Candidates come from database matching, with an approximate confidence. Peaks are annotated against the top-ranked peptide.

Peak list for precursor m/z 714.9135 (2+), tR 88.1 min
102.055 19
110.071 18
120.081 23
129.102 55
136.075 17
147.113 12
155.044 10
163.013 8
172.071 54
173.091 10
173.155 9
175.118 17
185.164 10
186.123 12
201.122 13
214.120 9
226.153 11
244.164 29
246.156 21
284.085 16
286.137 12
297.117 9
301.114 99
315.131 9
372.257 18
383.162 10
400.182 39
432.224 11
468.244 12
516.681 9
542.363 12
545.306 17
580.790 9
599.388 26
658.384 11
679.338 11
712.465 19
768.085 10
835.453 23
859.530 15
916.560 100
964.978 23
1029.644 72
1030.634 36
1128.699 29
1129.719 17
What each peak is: 147.11 y1; 244.16 y2; 372.26 y3; 542.36 y5; 599.39 y6; 712.47 y7; 859.53 y8; 916.56 y9; 1029.64 y10; 1128.70 y11; 172.07 b2; 301.11 b3; 400.18 b4; 129.10 y1-H2O; 226.15 y2-H2O; 155.04 b2-NH3; 284.09 b3-NH3; 286.14 internal GEV; 102.06 imm E; 120.08 imm F
Sequence: NGEVLGFIGGIKPK, probability 99%
Chemical formula: C66H109N17O18
Calculated monoisotopic mass: 1427.8136 Da
Mass error: -0.8 ppm
Bonds covered: 11 of 13
From protein: Glycosyltransferase (BATR1942_15665, A0ABM5M1T8)
Location: 221-234
Species: Bacillus atrophaeus
Precursor neutral mass: 1427.812 Da
Order taken from the database: N1-G2, G10-I11

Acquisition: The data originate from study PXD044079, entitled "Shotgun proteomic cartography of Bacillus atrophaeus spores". Organism of origin: Bacillus atrophaeus ATCC 9372. Experimental condition: strain: ATCC 9372; material: spores; extract: SDS-PAGE single band, trypsin digest. The digest was prepared with trypsin. Spectra were acquired on Q Exactive HF.